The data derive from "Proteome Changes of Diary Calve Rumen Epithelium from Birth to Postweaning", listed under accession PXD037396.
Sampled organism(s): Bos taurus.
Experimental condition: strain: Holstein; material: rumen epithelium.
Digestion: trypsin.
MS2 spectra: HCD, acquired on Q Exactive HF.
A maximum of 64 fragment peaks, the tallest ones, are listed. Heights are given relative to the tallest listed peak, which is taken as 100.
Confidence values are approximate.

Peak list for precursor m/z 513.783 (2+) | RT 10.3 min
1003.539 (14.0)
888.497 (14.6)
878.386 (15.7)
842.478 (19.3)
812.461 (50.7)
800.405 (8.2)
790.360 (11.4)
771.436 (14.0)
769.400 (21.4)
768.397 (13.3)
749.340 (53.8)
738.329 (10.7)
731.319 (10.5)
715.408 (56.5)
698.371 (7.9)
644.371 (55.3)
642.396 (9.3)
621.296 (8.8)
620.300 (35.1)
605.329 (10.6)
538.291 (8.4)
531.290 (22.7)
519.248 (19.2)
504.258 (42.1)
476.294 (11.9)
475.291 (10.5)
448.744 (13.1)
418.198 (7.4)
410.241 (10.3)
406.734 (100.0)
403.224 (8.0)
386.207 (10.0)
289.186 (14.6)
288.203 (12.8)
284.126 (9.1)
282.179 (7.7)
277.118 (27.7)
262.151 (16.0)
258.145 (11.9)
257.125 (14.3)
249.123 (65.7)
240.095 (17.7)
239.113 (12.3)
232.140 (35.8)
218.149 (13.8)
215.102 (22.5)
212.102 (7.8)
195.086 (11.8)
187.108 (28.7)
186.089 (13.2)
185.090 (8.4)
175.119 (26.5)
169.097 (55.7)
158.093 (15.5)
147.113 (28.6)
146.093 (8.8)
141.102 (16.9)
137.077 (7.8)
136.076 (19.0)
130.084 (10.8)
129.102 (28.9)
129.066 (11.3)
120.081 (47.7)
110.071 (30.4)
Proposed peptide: VDPAIQQQK 99%
Modified residues: none
Bond coverage: 5 of 8
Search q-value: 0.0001
Peaks accounted for: y1-H2O (129.102); y1-NH3 (130.084); y1 (147.113); a2 (187.108); b2 (215.102); y2-NH3 (258.145); int. PAI (282.179); int. DPA (284.126); y3-NH3 (386.207); y7++ (406.734); int. PAIQ (410.241); y4 (531.290); y5 (644.371); y6 (715.408); y7 (812.461)